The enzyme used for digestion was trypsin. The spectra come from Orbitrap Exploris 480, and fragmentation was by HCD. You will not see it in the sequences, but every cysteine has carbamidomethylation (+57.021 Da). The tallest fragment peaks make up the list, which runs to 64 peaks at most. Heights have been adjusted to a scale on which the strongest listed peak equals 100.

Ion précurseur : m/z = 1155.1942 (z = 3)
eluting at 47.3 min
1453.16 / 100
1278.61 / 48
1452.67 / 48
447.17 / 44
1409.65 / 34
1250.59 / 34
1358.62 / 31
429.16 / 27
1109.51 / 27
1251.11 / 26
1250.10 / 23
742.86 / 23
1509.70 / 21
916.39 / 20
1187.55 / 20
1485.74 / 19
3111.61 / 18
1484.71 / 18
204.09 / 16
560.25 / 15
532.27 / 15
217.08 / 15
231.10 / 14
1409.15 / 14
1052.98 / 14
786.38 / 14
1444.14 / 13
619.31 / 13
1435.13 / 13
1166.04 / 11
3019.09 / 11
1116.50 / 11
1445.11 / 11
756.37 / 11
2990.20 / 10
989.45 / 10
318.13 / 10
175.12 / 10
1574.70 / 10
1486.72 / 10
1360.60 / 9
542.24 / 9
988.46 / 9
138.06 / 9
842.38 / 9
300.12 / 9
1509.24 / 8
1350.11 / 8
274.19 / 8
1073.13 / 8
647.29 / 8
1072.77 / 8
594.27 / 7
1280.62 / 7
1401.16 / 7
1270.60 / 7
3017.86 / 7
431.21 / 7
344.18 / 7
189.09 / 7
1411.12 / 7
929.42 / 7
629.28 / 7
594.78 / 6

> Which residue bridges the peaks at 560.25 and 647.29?
For a gap of 87.04, the match is serine (S), with residue mass 87.03.

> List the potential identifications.
SETEISTCGPALNQSTESSPSIATVCHSEEVR (secure)

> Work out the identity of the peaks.
175.12 = y1, 274.19 = y2, 532.27 = y4, 619.31 = y5, 756.37 = y6, 916.39 = y7, 1116.50 = y9, 1187.55 = y10, 594.27 = y10 2+, 1484.71 = y13, 742.86 = y13 2+, 786.38 = y14 2+, 988.46 = y18 2+, 1109.51 = y20 2+, 1166.04 = y21 2+, 1250.10 = y23 2+, 1278.61 = y24 2+, 1358.62 = y25 2+, 1409.15 = y26 2+, 1452.67 = y27 2+, 217.08 = b2, 318.13 = b3, 447.17 = b4, 560.25 = b5, 647.29 = b6, 1360.60 = b13, 1350.11 = y25-NH3 2+, 1444.14 = y27-NH3 2+, 300.12 = b3-H2O, 429.16 = b4-H2O, 542.24 = b5-H2O, 629.28 = b6-H2O, 189.09 = a2, 231.10 = internal ET, 344.18 = internal TEI, 431.21 = internal TEIS, 1409.65 = y26 2+ isotope, 1453.16 = y27 2+ isotope

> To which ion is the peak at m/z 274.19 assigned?
The peak at m/z 274.19 is the ion y2, which here means the last 2 residues (VR), charge 1+.

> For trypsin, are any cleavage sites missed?
Missed sites: 0.

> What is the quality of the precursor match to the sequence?
Calculated m/z: 1155.1911; error: +2.7 ppm.